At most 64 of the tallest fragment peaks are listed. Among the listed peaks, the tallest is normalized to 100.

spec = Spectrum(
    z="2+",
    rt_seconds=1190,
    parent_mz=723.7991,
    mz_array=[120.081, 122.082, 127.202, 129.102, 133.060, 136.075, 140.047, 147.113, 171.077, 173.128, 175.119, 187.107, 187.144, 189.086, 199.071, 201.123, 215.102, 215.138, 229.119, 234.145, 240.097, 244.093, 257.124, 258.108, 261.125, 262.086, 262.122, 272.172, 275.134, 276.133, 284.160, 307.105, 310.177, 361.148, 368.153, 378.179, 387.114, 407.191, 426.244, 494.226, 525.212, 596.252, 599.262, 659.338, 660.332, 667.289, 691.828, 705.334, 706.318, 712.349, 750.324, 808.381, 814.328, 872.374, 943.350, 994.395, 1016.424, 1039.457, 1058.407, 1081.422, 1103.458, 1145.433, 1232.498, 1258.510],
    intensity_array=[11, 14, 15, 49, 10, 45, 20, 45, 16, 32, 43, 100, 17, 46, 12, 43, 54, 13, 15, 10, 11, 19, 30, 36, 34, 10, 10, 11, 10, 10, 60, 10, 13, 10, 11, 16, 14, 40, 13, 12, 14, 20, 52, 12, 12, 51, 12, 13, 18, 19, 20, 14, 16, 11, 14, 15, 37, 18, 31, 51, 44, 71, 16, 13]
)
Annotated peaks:
147.113: y1
378.179: y3
525.212: y4
596.252: y5
667.289: y6
814.328: y7
943.350: y8
1058.407: y9
1145.433: y10
1258.510: y11
189.086: b2
129.102: y1-H2O
201.123: y2-NH3
361.148: y3-NH3
750.324: y7-CH4SO
994.395: y9-CH4SO
1081.422: y10-CH4SO
171.077: b2-H2O
284.160: b3-H2O
Possible sequences: {"STLSDEM[Oxidation]AAM[Oxidation]C[Carbamidomethyl]AK": "99%"}
Molecular formula: C55H95N15O24S3 | Monoisotopic mass: 1445.5837 Da | Precursor error: -0.0 ppm | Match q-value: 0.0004 | Organism: Stylophora pistillata | Residues whose order the peaks leave open: S1-T2, C11-A12

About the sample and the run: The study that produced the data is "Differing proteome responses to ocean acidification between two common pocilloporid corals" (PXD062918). Organism(s): Stylophora pistillata. Recorded for this sample: material: whole body tissue; treatment: seawater pCO2 ~480 ppm (control); time: 62 days; medium: seawater at 28 C; method: Q Exactive HF, label-free. The protein sample was treated with trypsin for digestion. Acquired with HCD fragmentation.